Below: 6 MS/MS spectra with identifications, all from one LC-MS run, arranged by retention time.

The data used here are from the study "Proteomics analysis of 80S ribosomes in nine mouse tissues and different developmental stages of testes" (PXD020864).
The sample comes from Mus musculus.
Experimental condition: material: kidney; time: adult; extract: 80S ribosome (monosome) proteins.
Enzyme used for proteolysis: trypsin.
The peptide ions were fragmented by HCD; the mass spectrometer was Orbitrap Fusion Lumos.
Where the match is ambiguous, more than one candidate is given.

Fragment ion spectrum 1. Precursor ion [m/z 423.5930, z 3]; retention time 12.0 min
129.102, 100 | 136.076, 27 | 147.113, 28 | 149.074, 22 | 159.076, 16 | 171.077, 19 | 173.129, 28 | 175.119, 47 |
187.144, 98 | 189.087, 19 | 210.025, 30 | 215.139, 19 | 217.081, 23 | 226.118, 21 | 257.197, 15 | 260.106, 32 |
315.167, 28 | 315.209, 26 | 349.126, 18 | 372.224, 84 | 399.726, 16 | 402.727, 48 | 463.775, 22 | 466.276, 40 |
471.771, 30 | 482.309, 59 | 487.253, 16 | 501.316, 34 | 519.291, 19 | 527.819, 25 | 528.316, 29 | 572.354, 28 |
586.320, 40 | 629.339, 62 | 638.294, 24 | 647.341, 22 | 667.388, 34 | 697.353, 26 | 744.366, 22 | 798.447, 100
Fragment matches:
175.119 y(1)
187.144 a(2)
215.139 b(2)
399.726 y(8) 2+
463.775 y(9) 2+
501.316 y(5)
527.819 y(10) 2+
528.316 y(10) 2+ M+1
572.354 y(6)
798.447 y(8)
Assignment: TLKKPEAGGVIR, confident, 99%
Monoisotopic mass: 1267.7612 Da; Error: -3.2 ppm; Organism: Mus musculus; Stretches of unproven order: T1-L2, P5-E6, G8-I11

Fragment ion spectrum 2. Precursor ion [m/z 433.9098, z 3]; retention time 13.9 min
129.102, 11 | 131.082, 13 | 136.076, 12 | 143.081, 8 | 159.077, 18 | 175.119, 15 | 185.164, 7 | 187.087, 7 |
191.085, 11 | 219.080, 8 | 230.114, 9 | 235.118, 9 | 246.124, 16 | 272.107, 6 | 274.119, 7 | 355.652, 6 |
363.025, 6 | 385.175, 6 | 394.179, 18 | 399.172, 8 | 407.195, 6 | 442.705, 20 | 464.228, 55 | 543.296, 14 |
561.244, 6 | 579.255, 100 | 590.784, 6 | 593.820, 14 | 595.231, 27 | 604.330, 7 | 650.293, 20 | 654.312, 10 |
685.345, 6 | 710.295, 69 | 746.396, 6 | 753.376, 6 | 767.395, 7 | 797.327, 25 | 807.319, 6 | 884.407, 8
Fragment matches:
129.102 y(1)-H2O
543.296 y(10) 2+
593.820 y(11) 2+
746.396 y(6)
Assignment: LTGPGKWEGARK, fairly confident, 90%
Monoisotopic mass: 1298.7095 Da; Error: -1.5 ppm; Organism: Mus musculus; Stretches of unproven order: G3-K6, W7-K12
Probably mixed in: ASMDGTMR, 2+, precursor 434.69. Ions: b(2) 159.077, y(1) 175.119, y(4) 464.228, y(5) 579.255, y(6) 710.295, y(7) 797.327

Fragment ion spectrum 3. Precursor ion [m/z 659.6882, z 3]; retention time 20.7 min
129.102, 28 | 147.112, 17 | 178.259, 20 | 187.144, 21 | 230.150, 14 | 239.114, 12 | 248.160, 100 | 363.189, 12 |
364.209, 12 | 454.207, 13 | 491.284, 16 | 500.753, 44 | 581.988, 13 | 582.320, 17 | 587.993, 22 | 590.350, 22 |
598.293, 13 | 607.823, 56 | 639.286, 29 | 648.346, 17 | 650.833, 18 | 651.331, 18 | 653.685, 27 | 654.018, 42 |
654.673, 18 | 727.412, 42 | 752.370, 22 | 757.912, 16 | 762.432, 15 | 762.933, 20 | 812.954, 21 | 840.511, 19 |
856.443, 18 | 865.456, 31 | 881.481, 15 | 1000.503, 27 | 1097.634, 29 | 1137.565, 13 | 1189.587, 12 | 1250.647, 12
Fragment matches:
129.102 y(1)-H2O
147.112 y(1)
230.150 y(2)-H2O
239.114 int(TH)
248.160 y(2)
363.189 y(3)
364.209 y(6) 2+
454.207 b(4)
491.284 y(4)
587.993 y(16) 3+
590.350 y(5)
639.286 b(6)
653.685 precursor-H2O 3+
654.018 precursor-NH3 3+
727.412 y(6)
752.370 b(7)
762.432 y(14) 2+
762.933 y(14) 2+ M+1
812.954 y(15) 2+
856.443 b(16)-H2O 2+
865.456 b(16) 2+
881.481 y(16) 2+
1097.634 y(10)
1137.565 b(11)
1250.647 b(12)
Assignment: NTHTGQIQGSLIHVKDTK, confident, 99%
Monoisotopic mass: 1976.0439 Da; Error: -0.6 ppm; Organism: Mus musculus; Stretches of unproven order: N1-T2, G5-Q6, G9-L11

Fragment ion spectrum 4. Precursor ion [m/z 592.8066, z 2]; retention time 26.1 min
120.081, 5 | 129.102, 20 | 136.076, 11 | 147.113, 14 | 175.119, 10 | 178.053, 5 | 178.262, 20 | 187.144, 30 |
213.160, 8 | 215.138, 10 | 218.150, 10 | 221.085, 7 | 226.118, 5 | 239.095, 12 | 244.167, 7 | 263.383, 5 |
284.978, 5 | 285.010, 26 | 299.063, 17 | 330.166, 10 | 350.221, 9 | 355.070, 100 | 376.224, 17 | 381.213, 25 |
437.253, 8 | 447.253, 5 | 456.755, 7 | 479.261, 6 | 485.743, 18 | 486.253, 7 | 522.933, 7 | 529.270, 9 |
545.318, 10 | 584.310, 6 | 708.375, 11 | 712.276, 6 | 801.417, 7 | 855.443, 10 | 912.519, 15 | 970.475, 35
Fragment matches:
120.081 imm. F
136.076 imm. Y
175.119 y(1)
187.144 a(2)
215.138 b(2)
330.166 b(3)
485.743 y(7) 2+
545.318 y(4)
708.375 y(5)
855.443 y(6)
970.475 y(7)
Assignment: TIDFYKNQR, confident, 99%
Monoisotopic mass: 1183.5986 Da; Error: +0.1 ppm; Organism: Mus musculus; Stretches of unproven order: T1-I2, K6-Q8

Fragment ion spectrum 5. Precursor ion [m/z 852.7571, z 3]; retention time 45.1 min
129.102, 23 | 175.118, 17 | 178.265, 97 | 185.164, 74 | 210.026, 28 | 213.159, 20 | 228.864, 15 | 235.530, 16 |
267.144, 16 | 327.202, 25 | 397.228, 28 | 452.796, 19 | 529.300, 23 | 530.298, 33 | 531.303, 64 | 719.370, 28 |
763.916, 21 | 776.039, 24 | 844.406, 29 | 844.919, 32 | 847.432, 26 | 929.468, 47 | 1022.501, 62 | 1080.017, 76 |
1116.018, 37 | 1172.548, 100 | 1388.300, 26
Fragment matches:
129.102 y(1)-H2O
185.164 a(2)
213.159 b(2)
327.202 b(3)
929.468 y(15) 2+
1022.501 y(17) 2+
1080.017 y(18) 2+
1172.548 y(20) 2+
Assignment: LVNADGEAVYC[Carbamidomethyl]KFHYKTDQGIK, fairly confident, 90%
Monoisotopic mass: 2555.2479 Da; Error: +0.6 ppm; Organism: Mus musculus; Stretches of unproven order: L1-V2, G6-E7, A8-K22

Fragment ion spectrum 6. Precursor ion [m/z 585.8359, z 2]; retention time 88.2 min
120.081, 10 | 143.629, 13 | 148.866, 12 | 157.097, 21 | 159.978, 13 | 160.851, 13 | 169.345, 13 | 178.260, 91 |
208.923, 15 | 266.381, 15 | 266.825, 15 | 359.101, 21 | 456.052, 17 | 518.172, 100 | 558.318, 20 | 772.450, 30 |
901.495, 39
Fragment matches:
157.097 b(2)
558.318 y(4)-H2O
772.450 y(6)
901.495 y(7)
Assignment: VGLEPVSKWR, fairly confident, 90%
Monoisotopic mass: 1169.6557 Da; Error: +1.3 ppm; Organism: Mus musculus; Stretches of unproven order: V1-G2, P5-R10